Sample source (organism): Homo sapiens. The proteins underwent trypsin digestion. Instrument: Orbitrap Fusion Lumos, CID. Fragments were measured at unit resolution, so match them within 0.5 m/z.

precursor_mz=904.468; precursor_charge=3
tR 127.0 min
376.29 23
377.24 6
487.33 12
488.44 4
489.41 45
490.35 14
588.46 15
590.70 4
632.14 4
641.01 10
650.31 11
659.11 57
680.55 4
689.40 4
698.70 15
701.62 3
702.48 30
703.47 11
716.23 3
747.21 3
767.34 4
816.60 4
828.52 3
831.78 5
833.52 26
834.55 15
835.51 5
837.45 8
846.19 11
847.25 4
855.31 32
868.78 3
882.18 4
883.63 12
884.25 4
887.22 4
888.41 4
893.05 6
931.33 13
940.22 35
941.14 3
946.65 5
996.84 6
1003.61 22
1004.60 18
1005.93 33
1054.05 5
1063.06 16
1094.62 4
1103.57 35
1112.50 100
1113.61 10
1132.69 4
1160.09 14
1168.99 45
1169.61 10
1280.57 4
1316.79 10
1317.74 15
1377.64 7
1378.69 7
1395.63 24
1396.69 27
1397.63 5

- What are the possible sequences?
  EK[TMT6plex]PSYDTETDPSEGLMNVLK[TMT6plex] (0.99)

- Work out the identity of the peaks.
  m/z 376.29: y1
m/z 377.24: y1 isotope
m/z 487.33: b2
m/z 488.44: b2 isotope
m/z 489.41: y2
m/z 490.35: y2 isotope
m/z 588.46: y3
m/z 641.01: b9++
m/z 659.11: y10++
m/z 689.40: b10-H2O++
m/z 698.70: b10++
m/z 702.48: y4
m/z 703.47: y4 isotope
m/z 833.52: y5
m/z 855.31: b13++
m/z 882.18: y14++
m/z 883.63: b14++
m/z 940.22: b15++
m/z 946.65: y6
m/z 1003.61: y7
m/z 1005.93: b16++
m/z 1112.50: b18++
m/z 1132.69: y8
m/z 1168.99: b19++
m/z 1280.57: b9
m/z 1316.79: y10
m/z 1377.64: b10-H2O
m/z 1378.69: b10-H2O isotope
m/z 1395.63: b10

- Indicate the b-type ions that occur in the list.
  b2, b9, b10, b13, b14, b15, b16, b18 and b19.

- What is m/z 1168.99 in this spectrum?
  It is b19++ at m/z 1168.99: the first 19 residues (EKPSYDTETDPSEGLMNVL), charge 2+.